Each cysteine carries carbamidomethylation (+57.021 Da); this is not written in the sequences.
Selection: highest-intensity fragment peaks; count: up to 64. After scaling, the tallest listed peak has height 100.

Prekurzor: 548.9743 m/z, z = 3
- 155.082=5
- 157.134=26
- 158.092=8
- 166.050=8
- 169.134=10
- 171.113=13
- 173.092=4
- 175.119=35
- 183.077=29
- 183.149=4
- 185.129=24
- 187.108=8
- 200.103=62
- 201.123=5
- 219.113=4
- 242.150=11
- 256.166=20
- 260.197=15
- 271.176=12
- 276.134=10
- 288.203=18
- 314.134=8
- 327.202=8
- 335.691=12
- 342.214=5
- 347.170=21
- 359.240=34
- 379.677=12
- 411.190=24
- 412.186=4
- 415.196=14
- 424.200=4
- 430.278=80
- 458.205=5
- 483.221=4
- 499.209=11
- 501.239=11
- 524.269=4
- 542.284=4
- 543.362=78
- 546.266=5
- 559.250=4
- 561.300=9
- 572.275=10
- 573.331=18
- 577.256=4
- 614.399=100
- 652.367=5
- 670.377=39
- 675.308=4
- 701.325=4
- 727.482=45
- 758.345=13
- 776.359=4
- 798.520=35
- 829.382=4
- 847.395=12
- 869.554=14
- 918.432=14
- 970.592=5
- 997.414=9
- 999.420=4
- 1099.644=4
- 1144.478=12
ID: AQFAGAETAALALAALR
Confidence: high, 99%
Mods: none
Mass error: +1.0 ppm
Explained intensity: 70%
Bond coverage: 13 of 16
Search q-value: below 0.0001
Precursor neutral mass: 1643.901 Da
Peak assignments: 175.119 -> y1 +R; 288.203 -> y2 +L; 359.240 -> y3 +A; 430.278 -> y4 +A; 543.362 -> y5 +L; 614.399 -> y6 +A; 727.482 -> y7 +L; 798.520 -> y8 +A; 869.554 -> y9 +A; 1099.644 -> y11 +ET; 200.103 -> b2 +AQ; 347.170 -> b3 +F; 546.266 -> b6 +AGA; 675.308 -> b7 +E; 776.359 -> b8 +T; 847.395 -> b9 +A; 918.432 -> b10 +A; 158.092 -> y1-NH3; 271.176 -> y2-NH3; 342.214 -> y3-NH3; 183.077 -> b2-NH3; 458.205 -> b5-NH3; 758.345 -> b8-H2O; 829.382 -> b9-H2O; 155.082 -> int. TA-H2O; 157.134 -> int. AL-CO; 173.092 -> int. TA; 185.129 -> int. AL; 219.113 -> int. FA; 256.166 -> int. AAL; 276.134 -> int. QF; 327.202 -> int. AALA

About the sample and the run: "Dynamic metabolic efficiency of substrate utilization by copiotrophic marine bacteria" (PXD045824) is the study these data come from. Organisms in this study: Alteromonas macleodii and Ruegeria pomeroyi DSS-3. Sample conditions: strain: DSS-3; material: cells; medium: acetate. The digest was prepared with trypsin. MS instrument: Orbitrap Fusion.